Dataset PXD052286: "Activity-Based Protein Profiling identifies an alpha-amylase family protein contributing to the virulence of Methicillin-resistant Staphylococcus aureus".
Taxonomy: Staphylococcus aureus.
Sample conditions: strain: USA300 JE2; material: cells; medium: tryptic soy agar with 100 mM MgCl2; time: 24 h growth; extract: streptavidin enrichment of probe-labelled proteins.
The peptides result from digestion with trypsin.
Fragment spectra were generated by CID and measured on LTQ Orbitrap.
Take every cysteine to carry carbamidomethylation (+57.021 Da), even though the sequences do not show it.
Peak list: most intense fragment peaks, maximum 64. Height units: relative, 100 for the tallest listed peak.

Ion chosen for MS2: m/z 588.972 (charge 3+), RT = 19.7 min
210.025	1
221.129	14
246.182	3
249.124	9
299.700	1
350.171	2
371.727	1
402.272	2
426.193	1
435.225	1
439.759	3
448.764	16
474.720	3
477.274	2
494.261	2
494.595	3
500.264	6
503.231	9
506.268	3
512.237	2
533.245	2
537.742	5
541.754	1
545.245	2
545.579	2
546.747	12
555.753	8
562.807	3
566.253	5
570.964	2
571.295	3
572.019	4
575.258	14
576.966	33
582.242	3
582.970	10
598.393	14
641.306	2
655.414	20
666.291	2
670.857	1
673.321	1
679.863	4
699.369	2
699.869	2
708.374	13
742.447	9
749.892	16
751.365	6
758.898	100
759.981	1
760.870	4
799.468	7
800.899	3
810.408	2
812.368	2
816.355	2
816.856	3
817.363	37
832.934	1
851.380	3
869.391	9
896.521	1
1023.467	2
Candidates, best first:
- TFTGPHGGGGPGSGPVGVVK (99%)
Theoretical neutral mass: 1763.8955 Da
Intensity explained: 72%
Backbone bonds with an ion: 12 of 19
Precursor neutral mass: 1763.894 Da
Order not shown by the fragments: T1-F2, P5-H6, P15-V16, G17-V18, V19-K20
Labelled peaks: y18 2+ 758.898, y7 655.414, y18-H2O 2+ 749.892, y10 2+ 448.764, a2 221.129, y6 598.393, b14-H2O 2+ 575.258, y17 2+ 708.374, b13-H2O 2+ 546.747, precursor-H2O 3+ 582.970, b12-H2O 2+ 503.231, b10 869.391, y8 742.447, b2 249.124, b13 2+ 555.753, y9 799.468, b18-H2O 2+ 751.365, y16 2+ 679.863, y14 2+ 562.807, b11-H2O 2+ 474.720, b10-H2O 851.380, b19-H2O 2+ 800.899, y2 246.182, y10-H2O 2+ 439.759, y18 3+ 506.268, b12 2+ 512.237, y4 402.272, y17-H2O 2+ M+1 699.869, y17-H2O 2+ 699.369, b3 350.171, y11 2+ 477.274, b6 641.306, b9 812.368, b12 1023.467, b10-H2O 2+ 426.193, y16-H2O 2+ 670.857, y6 2+ 299.700, b16-H2O 2+ 673.321, y8 2+ 371.727, y10 896.521